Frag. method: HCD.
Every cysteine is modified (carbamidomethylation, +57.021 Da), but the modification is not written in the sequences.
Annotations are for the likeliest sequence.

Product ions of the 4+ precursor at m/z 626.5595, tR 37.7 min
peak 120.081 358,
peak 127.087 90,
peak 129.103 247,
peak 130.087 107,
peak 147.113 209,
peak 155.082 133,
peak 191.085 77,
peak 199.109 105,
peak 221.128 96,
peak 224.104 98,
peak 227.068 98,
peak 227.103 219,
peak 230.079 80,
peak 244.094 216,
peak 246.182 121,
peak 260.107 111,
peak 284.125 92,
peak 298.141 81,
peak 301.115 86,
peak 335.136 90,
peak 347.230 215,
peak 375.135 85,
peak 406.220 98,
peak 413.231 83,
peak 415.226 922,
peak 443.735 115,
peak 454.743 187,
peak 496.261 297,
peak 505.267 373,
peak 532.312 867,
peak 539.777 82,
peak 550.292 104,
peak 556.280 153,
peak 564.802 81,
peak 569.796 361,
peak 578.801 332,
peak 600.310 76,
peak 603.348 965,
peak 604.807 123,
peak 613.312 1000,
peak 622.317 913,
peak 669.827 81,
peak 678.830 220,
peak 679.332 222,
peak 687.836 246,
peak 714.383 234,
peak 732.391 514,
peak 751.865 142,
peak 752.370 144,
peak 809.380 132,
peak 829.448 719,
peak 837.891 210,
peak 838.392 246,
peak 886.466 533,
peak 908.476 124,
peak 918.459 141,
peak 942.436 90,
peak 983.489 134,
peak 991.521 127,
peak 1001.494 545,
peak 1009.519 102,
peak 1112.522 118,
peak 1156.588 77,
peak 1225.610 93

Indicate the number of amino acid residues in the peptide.
Number of residues: 23.

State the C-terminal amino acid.
K, lysine.

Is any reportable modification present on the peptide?
No modification to report.

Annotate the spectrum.
m/z 147.113: y1 +K
m/z 246.182: y2 +V
m/z 347.230: y3 +T
m/z 532.312: y5 +GQ
m/z 603.348: y6 +A
m/z 732.391: y7 +E
m/z 829.448: y8 +P
m/z 415.226: y8++
m/z 886.466: y9 +G
m/z 443.735: y9++
m/z 1001.494: y10 +D
m/z 413.231: b3 +KHF
m/z 550.292: b4 +H
m/z 908.476: b8
m/z 454.743: b8++
m/z 1009.519: b9 +T
m/z 505.267: b9++
m/z 1156.588: b10 +F
m/z 578.801: b10++
m/z 622.317: b11++ +S
m/z 687.836: b12++ +M
m/z 751.865: b13++ +Q
m/z 809.380: b14++ +D
m/z 837.891: b15++ +G
m/z 129.103: y1-H2O
m/z 130.087: y1-NH3
m/z 714.383: y7-H2O
m/z 406.220: y8-H2O++
m/z 983.489: y10-H2O
m/z 1112.522: y11-NH3
m/z 556.280: y11-H2O++
m/z 991.521: b9-H2O
m/z 496.261: b9-H2O++
m/z 569.796: b10-H2O++
m/z 1225.610: b11-H2O
m/z 613.312: b11-H2O++
m/z 678.830: b12-H2O++
m/z 127.087: int GP-CO
m/z 155.082: int GP
m/z 199.109: int PE-CO
m/z 227.103: int PE
m/z 244.094: int QD
m/z 260.107: int MQ
m/z 284.125: int GPE
m/z 298.141: int PEA
m/z 301.115: int QDG
m/z 375.135: int MQD
m/z 120.081: immonium F
m/z 679.332: b12-H2O++ M+1
m/z 752.370: b13++ M+1
m/z 838.392: b15++ M+1

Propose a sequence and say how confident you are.
1. KHFHGTSLTFSMQDGPEAGQTVK (secure)

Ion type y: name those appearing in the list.
y1, y2, y3, y5, y6, y7, y8, y9 and y10.